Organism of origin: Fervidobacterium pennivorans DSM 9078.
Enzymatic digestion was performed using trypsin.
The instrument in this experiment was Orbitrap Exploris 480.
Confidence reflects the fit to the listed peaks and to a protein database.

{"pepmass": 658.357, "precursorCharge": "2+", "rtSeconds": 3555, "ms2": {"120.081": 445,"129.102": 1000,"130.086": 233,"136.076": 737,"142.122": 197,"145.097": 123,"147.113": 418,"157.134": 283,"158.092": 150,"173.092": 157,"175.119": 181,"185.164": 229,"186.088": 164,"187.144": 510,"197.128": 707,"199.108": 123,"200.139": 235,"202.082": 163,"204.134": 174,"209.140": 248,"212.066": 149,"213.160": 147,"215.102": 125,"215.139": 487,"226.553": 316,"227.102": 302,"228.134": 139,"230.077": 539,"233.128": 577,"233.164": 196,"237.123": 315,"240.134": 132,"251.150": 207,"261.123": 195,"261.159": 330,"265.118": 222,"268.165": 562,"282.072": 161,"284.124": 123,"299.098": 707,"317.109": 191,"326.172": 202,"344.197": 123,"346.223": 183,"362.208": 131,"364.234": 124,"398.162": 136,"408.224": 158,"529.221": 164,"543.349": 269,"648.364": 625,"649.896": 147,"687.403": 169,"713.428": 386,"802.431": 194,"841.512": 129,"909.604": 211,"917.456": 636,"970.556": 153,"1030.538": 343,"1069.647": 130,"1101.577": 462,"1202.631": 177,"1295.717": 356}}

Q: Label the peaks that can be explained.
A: 147.113: y1 +K, 687.403: y6, 802.431: y7 +D, 917.456: y8 +D, 1030.538: y9 +I, 1101.577: y10 +A, 1202.631: y11 +T, 215.139: b2 +IT, 129.102: y1-H2O, 130.086: y1-NH3, 197.128: b2-H2O, 268.165: b3-H2O, 187.144: a2

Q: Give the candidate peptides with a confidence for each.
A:
  ITAIDDANLIEK - almost certain

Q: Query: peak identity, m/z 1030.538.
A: m/z 1030.538 is labelled y9, which refers to the last 9 residues (IDDANLIEK), charge 1+.

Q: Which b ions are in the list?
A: b2.

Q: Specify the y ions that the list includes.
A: y1, y6, y7, y8, y9, y10 and y11.